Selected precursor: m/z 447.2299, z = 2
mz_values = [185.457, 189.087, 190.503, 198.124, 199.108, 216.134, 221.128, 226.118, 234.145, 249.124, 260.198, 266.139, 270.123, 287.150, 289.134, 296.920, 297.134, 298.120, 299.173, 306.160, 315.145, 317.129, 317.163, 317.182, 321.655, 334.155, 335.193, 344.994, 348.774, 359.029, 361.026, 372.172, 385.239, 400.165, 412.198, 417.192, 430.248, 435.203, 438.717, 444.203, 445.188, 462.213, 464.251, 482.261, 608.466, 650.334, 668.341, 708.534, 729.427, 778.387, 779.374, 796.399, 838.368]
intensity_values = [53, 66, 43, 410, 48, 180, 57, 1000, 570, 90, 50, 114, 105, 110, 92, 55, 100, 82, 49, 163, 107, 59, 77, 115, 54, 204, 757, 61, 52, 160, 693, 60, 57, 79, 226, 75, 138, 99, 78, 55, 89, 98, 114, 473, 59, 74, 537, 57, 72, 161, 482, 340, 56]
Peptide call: PQWFTSK
Match confidence: very high
Modifications: none; Species: Chlorobaculum tepidum; Neutral mass: 892.445 Da; Order not fixed by the main ion series: S6-K7
Matched peaks:
b2 226.118
y3 335.193
y2 234.145
y5 668.341
y6-17 779.374
y4 482.261
a2 198.124
y6 796.399
b3 412.198
internal WF 334.155
y2-18 216.134
internal WF-28 306.160
y6-18 778.387
y3-18 317.182
y4-18 464.251
internal QW-28 287.150
internal QW 315.145
internal WFT 435.203
internal QWF 462.213
internal FT 249.124
parent-17(2+) 438.717
internal WFT-18 417.192
y5-18 650.334
internal TS 189.087
internal FT-28 221.128

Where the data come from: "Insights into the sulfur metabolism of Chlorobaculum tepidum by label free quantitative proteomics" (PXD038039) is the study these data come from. The sample derives from Chlorobaculum tepidum TLS. Conditions of this sample: material: whole cell lysate; time: 40 hours post incubation. Protein cleavage by trypsin. The data were collected using HCD fragmentation.